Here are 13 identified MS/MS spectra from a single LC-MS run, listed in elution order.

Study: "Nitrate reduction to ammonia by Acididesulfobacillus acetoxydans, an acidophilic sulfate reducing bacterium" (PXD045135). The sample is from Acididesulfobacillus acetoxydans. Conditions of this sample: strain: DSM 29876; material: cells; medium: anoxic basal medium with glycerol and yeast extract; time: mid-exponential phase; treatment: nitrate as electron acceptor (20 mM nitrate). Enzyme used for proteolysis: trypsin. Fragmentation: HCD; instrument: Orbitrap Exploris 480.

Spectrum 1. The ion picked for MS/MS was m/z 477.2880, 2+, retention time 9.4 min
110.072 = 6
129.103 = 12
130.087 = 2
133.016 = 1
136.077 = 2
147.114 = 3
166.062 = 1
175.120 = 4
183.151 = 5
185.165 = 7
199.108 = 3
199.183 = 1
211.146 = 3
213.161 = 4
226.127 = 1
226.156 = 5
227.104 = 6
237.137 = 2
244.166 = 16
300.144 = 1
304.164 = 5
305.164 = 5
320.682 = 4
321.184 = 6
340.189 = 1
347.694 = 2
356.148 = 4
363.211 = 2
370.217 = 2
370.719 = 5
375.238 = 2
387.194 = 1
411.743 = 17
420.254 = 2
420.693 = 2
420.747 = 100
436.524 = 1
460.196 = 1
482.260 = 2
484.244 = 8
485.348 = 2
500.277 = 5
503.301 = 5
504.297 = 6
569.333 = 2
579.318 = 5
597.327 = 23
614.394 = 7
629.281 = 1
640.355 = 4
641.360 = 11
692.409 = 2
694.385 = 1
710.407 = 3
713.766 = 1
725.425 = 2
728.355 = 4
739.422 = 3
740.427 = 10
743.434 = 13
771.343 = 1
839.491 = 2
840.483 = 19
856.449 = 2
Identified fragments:
147.114	y1+
244.166	y2+
485.348	y4+
614.394	y5+
743.434	y6+
840.483	y7+
420.747	y7++
211.146	b2+
340.189	b3+
597.327	b5+
710.407	b6+
129.103	y1-H2O+
130.087	y1-NH3+
226.156	y2-H2O+
725.425	y6-H2O+
363.211	y6-H2O++
411.743	y7-H2O++
579.318	b5-H2O+
692.409	b6-H2O+
183.151	a2+
569.333	a5+
199.108	PE-CO internal
227.104	PE internal
356.148	PEE internal
484.244	PEEK internal
500.277	EEKI internal
694.385	PEEKIP internal
Sequence: IPEEKIPK (secure, 99%)
Cleavages seen: 7 of 7
Protein: tRNA pseudouridine synthase A (truA, A0A8S0VVW8)

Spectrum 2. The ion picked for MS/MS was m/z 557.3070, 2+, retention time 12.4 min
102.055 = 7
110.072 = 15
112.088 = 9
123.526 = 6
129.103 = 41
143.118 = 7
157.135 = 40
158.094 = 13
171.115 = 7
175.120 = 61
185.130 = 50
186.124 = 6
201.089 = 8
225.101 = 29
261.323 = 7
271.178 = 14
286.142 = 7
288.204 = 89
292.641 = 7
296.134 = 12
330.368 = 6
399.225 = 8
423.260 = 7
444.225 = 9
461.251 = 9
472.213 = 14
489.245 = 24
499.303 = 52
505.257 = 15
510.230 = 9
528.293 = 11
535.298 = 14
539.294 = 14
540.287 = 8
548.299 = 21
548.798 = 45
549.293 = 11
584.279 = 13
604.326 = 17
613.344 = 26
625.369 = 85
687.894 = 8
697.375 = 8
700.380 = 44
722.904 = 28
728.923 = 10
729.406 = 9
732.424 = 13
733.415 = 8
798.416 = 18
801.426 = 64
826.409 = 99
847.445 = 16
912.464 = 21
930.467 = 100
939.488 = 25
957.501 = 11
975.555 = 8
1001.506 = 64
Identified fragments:
175.120	y1+
288.204	y2+
539.294	b5+
697.375	b7+
826.409	b8+
939.488	b9+
158.094	y1-NH3+
271.178	y2-NH3+
461.251	b9-H2O++
798.416	a8+
548.299	prec-H2O++
548.798	prec-NH3++
102.055	immonium E
112.088	immonium R-NH3
Sequence: GPDRISAELR (probable, 90%)
Cleavages seen: 4 of 9
Protein: Glycerol operon regulatory protein (DEACI_0108, A0A8S0Y1H7)
Probable second peptide in the scan: SHAVDLAKDKVAMQR [z=3] - b2+ 225.101, b3+ 296.134, y4+ 505.257, b5+ 510.230, y5+ 604.326, y6+ 732.424, y7+ 847.445

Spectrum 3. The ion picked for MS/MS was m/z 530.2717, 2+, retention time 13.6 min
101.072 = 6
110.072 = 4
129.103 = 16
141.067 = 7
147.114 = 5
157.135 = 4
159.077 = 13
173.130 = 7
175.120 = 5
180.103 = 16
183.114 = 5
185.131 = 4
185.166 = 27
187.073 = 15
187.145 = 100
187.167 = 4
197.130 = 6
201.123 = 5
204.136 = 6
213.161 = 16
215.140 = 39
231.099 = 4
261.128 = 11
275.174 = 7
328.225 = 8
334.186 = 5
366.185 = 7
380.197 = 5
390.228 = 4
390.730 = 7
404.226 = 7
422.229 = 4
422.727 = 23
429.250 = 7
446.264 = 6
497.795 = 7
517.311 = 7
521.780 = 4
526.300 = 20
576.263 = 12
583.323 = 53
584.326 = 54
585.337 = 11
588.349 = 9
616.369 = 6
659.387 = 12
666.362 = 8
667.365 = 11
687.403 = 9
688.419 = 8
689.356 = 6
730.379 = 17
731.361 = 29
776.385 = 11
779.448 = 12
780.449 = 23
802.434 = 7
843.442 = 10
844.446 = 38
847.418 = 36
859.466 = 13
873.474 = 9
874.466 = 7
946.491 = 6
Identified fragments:
147.114	y1+
446.264	y4+
616.369	y6+
687.403	y7+
802.434	y8+
873.474	y9+
187.073	b2+
129.103	y1-H2O+
159.077	a2+
Sequence: GEADAGLGIEK (probable, 90%)
Cleavages seen: 6 of 10
Protein: DNA binding domain, excisionase (DEACI_0085, A0A8S0VVH0)
Probable second peptide in the scan: TILM(+15.99)GPPGAGK [z=2] - y2+ 204.136, b2+ 215.140, y3+ 275.174, b3+ 328.225, y5+ 429.250, y6+ 526.300, y7+ 583.323, y9+ 843.442

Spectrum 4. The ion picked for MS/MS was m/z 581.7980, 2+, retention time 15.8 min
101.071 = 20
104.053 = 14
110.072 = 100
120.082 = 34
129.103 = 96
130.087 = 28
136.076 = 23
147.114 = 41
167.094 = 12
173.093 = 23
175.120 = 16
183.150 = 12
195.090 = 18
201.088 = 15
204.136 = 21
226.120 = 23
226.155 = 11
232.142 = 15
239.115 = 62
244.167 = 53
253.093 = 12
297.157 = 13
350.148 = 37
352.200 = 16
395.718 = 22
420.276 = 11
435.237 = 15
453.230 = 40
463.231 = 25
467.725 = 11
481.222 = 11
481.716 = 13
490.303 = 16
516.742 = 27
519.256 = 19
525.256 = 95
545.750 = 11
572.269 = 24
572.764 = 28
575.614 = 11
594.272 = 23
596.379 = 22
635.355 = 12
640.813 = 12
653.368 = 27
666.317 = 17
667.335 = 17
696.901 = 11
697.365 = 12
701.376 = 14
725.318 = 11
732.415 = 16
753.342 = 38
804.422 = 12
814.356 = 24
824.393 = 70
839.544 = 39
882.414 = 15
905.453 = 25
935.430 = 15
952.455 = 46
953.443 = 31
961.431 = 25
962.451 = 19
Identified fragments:
175.120	y1+
519.256	y5+
666.317	y6+
753.342	y7+
824.393	y8+
952.455	y9+
525.256	y10++
935.430	y9-NH3+
467.725	y9-H2O++
516.742	y10-NH3++
697.365	b7-H2O+
183.150	a2+
297.157	PQA internal
101.071	immonium Q
120.082	immonium F
Sequence: LPQASFAGTDR (secure, 99%)
Cleavages seen: 7 of 10
Protein: L-seryl-tRNA(Sec) selenium transferase (selA, A0A8S0Y4G9)
Probable second peptide in the scan: THLSLTHDPTLKGVPK [z=3] - y1+ 147.114, b2+ 239.115, y2+ 244.167, b3+ 352.200, b6+ 653.368, y8+ 839.544, b8+ 905.453

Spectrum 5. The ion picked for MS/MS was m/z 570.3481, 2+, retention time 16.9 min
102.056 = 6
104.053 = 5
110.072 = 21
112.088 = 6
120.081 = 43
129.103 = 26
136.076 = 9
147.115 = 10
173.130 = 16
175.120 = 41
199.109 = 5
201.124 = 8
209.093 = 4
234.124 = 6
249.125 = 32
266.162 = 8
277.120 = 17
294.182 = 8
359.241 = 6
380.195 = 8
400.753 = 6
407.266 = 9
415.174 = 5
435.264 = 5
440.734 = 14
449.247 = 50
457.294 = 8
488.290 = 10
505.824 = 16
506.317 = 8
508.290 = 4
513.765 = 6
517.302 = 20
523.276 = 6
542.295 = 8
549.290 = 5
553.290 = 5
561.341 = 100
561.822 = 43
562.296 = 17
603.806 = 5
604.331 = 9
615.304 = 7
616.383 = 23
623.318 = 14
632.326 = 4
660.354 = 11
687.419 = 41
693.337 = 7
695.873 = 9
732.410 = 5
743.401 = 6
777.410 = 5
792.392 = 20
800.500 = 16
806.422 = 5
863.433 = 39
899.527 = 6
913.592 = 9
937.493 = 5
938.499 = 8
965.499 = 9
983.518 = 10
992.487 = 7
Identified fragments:
175.120	y1+
359.241	y3+
488.290	y4+
616.383	y5+
687.419	y6+
800.500	y7+
400.753	y7++
913.592	y8+
457.294	y8++
505.824	y9++
209.093	b2-H2O+
435.264	b4-H2O+
102.056	a1+
199.109	a2+
561.341	prec-H2O++
561.822	prec-NH3++
112.088	immonium R-NH3
Sequence: EPLLAKEALR (secure, 99%)
Cleavages seen: 8 of 9
Protein: glycerol-3-phosphate dehydrogenase (DEACI_1301, A0A8S0W2E3)

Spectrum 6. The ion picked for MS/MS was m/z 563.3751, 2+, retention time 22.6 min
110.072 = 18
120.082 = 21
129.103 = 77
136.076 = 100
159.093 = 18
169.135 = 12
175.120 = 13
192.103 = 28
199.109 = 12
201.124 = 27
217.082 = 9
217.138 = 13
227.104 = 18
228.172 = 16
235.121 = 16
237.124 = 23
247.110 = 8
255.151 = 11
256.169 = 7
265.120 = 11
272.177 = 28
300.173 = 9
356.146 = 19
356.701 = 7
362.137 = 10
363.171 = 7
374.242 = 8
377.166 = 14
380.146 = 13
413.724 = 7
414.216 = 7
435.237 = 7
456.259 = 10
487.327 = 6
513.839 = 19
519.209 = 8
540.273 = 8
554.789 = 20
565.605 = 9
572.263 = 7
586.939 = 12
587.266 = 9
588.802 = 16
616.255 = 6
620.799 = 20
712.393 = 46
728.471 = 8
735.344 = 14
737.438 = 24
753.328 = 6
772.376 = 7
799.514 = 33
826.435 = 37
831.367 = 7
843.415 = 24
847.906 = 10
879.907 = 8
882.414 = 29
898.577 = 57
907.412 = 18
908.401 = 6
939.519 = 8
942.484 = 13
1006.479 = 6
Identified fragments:
374.242	y4+
487.327	y5+
728.471	y7+
799.514	y8+
898.577	y9+
513.839	y10++
228.172	b2+
129.103	y1-H2O+
Sequence: VKVAQIIGGLK (probable, 90%)
Cleavages seen: 6 of 10
Protein: RmlC-like jelly roll fold (DEACI_1730, A0A8S0Y3Z5)

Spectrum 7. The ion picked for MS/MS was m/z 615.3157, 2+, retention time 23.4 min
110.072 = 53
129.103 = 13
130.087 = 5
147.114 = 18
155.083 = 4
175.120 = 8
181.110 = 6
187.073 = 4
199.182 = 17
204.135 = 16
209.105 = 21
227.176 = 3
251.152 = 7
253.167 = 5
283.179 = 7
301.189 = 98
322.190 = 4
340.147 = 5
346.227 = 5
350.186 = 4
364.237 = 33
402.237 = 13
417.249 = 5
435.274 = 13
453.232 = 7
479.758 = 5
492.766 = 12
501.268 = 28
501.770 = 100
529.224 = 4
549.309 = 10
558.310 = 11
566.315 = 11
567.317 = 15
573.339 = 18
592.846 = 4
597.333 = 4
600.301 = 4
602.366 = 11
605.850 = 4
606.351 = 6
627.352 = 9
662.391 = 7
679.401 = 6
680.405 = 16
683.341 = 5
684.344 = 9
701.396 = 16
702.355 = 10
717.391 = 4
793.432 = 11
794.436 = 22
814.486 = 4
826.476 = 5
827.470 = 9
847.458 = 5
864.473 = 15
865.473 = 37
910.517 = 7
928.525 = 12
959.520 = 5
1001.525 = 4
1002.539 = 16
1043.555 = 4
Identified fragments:
175.120	y1+
417.249	y3+
573.339	y5+
701.396	y6+
814.486	y7+
928.525	y8+
1043.555	y9+
187.073	b2+
529.224	b5+
910.517	y8-H2O+
Sequence: DADNLQGVLER (probable, 90%)
Cleavages seen: 7 of 10
Protein: ABC transporter (DEACI_0714, A0A8S0Y1X5)
Probable second peptide in the scan: LLHAMIFTPGK [z=2] - y1+ 147.114, y2+ 204.135, b2+ 227.176, y3+ 301.189, b3+ 364.237, y4+ 402.237, b4+ 435.274, y5+ 549.309, b5+ 566.315, y6+ 662.391, b6+ 679.401, y7+ 793.432, y8+ 864.473, y9+ 1001.525

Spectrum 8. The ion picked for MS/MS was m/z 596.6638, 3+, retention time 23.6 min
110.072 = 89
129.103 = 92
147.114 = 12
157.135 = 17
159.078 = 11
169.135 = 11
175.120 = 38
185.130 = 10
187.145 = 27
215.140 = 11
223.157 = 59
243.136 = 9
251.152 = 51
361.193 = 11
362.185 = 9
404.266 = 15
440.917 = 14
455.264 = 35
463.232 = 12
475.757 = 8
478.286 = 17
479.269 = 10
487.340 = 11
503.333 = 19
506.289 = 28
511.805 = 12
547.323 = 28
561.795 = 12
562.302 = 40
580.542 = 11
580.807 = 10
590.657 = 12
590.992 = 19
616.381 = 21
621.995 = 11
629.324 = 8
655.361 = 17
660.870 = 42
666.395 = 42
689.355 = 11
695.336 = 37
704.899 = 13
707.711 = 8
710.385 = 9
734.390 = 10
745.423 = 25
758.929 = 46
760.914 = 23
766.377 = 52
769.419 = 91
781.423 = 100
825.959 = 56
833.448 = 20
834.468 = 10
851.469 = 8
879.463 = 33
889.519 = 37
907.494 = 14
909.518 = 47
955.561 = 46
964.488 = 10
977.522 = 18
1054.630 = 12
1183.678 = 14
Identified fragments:
175.120	y1+
404.266	y3+
503.333	y4+
666.395	y5+
781.423	y6+
909.518	y7+
455.264	y7++
511.805	y8++
547.323	y9++
655.361	y11++
704.899	y12++
769.419	y13++
825.959	y14++
251.152	b2+
479.269	b4+
695.336	b6+
766.377	b7+
879.463	b8+
561.795	b10++
760.914	y13-NH3++
362.185	b3-H2O+
562.302	b5-H2O+
734.390	b13-H2O++
223.157	a2+
851.469	a8+
590.657	prec-H2O+++
590.992	prec-NH3+++
157.135	AL-CO internal
185.130	AL internal
215.140	IE-CO internal
243.136	IE internal
110.072	immonium H
Sequence: HIEVTDALKDYVTKR (secure, 99%)
Cleavages seen: 12 of 14
Protein: Ribosome hibernation promoting factor (hpf, A0A8S0XUT2)
Probable second peptide in the scan: TGIPVHEVPLEEALKR [z=3] - b2+ 159.078, y4+ 487.340, y5+ 616.381, y6+ 745.423, y8+ 955.561, y9+ 1054.630, y10+ 1183.678

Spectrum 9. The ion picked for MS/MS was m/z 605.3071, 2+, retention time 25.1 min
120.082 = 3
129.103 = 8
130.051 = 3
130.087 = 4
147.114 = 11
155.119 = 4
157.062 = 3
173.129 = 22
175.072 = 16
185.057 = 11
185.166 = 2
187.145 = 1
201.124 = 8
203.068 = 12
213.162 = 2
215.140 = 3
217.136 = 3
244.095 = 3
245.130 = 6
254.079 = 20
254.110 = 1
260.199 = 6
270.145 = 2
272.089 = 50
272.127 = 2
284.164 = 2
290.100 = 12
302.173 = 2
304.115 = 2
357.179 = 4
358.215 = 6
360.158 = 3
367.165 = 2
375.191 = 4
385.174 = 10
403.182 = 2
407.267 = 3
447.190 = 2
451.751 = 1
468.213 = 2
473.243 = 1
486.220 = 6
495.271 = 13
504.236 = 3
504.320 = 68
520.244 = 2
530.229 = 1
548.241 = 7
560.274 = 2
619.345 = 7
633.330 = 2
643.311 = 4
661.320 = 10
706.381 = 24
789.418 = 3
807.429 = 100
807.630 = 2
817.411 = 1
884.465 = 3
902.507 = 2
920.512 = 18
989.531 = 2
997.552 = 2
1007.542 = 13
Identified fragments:
147.114	y1+
260.199	y2+
407.267	y3+
504.320	y4+
619.345	y5+
706.381	y6+
807.429	y7+
920.512	y8+
1007.542	y9+
203.068	b2+
290.100	b3+
403.182	b4+
504.236	b5+
129.103	y1-H2O+
130.087	y1-NH3+
789.418	y7-H2O+
902.507	y8-H2O+
451.751	y8-H2O++
989.531	y9-H2O+
495.271	y9-H2O++
185.057	b2-H2O+
272.089	b3-H2O+
385.174	b4-H2O+
486.220	b5-H2O+
175.072	a2+
375.191	a4+
173.129	SI-CO internal
187.145	IT-CO internal
201.124	SI internal
215.140	IT internal
217.136	PF-CO internal
245.130	PF internal
284.164	SIT-H2O internal
302.173	SIT internal
304.115	TSD internal
358.215	PFI internal
360.158	DPF internal
447.190	SDPF internal
473.243	DPFI internal
120.082	immonium F
Sequence: DSSITSDPFIK (secure, 99%)
Cleavages seen: 9 of 10
Protein: Bacterial extracellular solute-binding protein (DEACI_0577, A0A8S0XBP5)

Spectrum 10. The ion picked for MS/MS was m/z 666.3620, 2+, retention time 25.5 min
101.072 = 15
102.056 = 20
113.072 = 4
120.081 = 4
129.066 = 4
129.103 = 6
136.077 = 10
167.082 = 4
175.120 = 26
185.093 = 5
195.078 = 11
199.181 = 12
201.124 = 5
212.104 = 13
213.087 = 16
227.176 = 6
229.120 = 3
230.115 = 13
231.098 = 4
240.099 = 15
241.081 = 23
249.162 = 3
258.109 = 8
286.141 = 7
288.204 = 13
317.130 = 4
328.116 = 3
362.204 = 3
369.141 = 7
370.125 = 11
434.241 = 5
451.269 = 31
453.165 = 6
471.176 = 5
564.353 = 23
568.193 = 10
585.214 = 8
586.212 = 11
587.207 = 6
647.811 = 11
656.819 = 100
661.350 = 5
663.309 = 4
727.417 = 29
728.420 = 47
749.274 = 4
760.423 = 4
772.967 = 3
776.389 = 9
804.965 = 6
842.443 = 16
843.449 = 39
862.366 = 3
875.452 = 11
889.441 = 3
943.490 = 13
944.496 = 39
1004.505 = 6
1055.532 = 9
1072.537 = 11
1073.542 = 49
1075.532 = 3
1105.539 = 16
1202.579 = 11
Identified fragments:
362.204	y4+
661.350	y7+
760.423	y8+
875.452	y9+
1004.505	y10+
1105.539	y11+
227.176	b2+
129.103	y1-H2O+
199.181	a2+
102.056	immonium E
Sequence: LLTEDVEGLTGGK (probable, 90%)
Cleavages seen: 6 of 12
Protein: Carbon monoxide dehydrogenase (DEACI_0147, A0A8S0WVD8)
Probable second peptide in the scan: QEETDYLYLR [z=2] - y1+ 175.120, b2+ 258.109, y2+ 288.204, y3+ 451.269, y4+ 564.353, y5+ 727.417, y6+ 842.443, y7+ 943.490, y8+ 1072.537

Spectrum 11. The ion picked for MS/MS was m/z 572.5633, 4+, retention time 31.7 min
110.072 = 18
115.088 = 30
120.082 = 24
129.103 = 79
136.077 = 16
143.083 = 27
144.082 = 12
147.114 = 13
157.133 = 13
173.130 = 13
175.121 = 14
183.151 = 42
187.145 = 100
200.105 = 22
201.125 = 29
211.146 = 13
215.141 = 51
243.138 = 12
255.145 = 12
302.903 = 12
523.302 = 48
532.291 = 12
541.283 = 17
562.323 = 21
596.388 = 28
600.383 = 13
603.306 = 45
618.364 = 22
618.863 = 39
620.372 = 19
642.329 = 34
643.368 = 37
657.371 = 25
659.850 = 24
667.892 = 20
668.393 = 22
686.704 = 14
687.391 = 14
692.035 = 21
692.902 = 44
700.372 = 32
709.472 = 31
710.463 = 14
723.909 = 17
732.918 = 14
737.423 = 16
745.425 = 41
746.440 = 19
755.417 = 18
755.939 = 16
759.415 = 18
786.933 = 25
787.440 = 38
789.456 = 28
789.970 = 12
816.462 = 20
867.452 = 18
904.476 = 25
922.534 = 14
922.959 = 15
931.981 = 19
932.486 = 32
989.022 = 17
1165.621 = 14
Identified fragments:
147.114	y1+
541.283	y5+
642.329	y6+
755.417	y7+
1165.621	y11+
867.452	y16++
931.981	y17++
215.141	b2+
129.103	y1-H2O+
922.959	y17-H2O++
187.145	a2+
110.072	immonium H
120.082	immonium F
932.486	y17++ 13C
Sequence: TLPLEGVQFHPEAILTEAGHK (probable, 90%)
Cleavages seen: 8 of 20
Protein: aminodeoxychorismate synthase (DEACI_1827, A0A8S0WNA5)

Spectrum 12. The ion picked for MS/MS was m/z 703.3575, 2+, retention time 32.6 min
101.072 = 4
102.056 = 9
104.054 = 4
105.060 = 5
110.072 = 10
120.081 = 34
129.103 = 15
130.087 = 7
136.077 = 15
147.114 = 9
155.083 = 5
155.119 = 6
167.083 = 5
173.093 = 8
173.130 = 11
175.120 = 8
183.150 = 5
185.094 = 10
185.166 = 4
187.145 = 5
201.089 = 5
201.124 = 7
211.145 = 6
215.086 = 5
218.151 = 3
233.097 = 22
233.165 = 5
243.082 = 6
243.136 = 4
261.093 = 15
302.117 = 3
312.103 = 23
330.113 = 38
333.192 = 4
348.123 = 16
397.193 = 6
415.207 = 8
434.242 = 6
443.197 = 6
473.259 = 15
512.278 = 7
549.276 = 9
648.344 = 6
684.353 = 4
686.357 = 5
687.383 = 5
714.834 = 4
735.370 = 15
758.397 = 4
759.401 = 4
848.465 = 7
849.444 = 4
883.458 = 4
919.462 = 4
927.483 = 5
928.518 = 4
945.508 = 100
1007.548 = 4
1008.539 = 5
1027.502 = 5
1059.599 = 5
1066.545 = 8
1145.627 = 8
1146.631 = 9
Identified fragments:
147.114	y1+
333.192	y2+
434.242	y3+
549.276	y4+
648.344	y5+
735.370	y6+
848.465	y7+
945.508	y8+
473.259	y8++
1145.627	y10+
261.093	b2+
348.123	b3+
129.103	y1-H2O+
130.087	y1-NH3+
927.483	y8-H2O+
243.082	b2-H2O+
330.113	b3-H2O+
443.197	b4-H2O+
102.056	a1+
233.097	a2+
173.130	SI-CO internal
183.150	IP-CO internal
201.124	SI internal
211.145	IP internal
512.278	PLSVD internal
104.054	immonium M
1146.631	y10+ 13C
Sequence: EMSIPLSVDTWK (secure, 99%)
Cleavages seen: 10 of 11
Protein: Dihydropteroate synthase (DEACI_0549, A0A8S0Y1S9)

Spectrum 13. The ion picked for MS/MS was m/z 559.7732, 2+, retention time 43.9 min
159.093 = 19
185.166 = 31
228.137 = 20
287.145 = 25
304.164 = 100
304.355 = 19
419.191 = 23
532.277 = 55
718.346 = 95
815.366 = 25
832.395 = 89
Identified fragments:
304.164	y2+
419.191	y3+
532.277	y4+
718.346	y5+
832.395	y6+
287.145	b2+
228.137	IN internal
159.093	immonium W
Sequence: (+42.01)-MINWLDER (secure, 99%)
Cleavages seen: 5 of 7
Protein: Cytochrome b6 (DEACI_0719, A0A8S0X3G3)